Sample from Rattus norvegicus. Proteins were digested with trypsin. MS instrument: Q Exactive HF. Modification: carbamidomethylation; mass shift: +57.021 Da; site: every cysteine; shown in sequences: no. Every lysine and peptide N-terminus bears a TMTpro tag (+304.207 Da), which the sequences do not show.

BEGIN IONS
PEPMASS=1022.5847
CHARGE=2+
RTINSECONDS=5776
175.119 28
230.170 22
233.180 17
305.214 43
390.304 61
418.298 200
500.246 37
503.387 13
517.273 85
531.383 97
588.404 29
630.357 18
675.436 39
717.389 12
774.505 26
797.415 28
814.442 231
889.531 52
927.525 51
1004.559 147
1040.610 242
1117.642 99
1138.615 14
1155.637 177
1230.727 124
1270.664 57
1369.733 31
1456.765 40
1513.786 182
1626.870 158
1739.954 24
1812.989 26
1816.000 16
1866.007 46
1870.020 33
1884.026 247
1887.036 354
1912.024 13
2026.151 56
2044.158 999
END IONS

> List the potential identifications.
LIGSVDDLLPSLPASSR
Est. probability: 0.99

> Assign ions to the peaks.
175.119	y1
305.214	cleaved tag
390.304	a1
418.298	b1
500.246	y5-NH3
503.387	a2
517.273	y5
531.383	b2
588.404	b3
630.357	y6
675.436	b4
717.389	y7
774.505	b5
797.415	y8-NH3
814.442	y8
889.531	b6
927.525	y9
1004.559	b7
1040.610	y10
1117.642	b8
1138.615	y11-NH3
1155.637	y11
1230.727	b9
1270.664	y12
1369.733	y13
1456.765	y14
1513.786	y15
1626.870	y16
2044.158	precursor